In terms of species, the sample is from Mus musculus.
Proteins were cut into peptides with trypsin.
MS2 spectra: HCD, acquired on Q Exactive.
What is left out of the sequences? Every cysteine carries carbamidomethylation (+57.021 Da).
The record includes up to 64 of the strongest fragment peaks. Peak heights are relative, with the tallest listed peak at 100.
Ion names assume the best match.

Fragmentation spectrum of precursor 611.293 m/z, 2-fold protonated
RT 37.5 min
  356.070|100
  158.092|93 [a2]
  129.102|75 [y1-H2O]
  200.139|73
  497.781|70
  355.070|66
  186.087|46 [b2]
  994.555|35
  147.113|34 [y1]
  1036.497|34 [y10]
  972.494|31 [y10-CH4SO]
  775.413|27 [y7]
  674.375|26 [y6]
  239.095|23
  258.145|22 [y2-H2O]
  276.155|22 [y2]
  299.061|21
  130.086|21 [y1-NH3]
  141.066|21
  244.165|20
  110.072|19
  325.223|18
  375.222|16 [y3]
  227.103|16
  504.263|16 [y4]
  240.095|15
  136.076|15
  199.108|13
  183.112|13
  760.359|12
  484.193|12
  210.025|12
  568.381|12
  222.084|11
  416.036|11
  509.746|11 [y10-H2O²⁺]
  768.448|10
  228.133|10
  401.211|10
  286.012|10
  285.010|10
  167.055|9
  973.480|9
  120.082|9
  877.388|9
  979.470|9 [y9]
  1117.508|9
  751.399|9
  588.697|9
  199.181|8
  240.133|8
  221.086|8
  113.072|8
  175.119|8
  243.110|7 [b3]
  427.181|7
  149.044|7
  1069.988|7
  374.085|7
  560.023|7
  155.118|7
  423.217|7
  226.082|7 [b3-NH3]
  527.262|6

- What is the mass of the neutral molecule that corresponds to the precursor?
  Evaluating 2 × (m/z − 1.00728) gives 1220.571 Da.

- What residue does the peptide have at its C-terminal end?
  It is lysine (K).

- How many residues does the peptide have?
  A total of 12 residues.

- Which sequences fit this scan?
  NAGGM[Oxidation]TGIEVEK (prob. 99%)

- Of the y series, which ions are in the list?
  y1, y2, y3, y4, y6, y7, y9 and y10.

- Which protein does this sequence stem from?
  Methylcytosine dioxygenase TET1 (Tet1, Q3URK3), residues 682 to 693.

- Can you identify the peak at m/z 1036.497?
  For m/z 1036.497, the assignment is y10: the last 10 residues (GGMTGIEVEK), charge 1+.

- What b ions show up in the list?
  b2 and b3.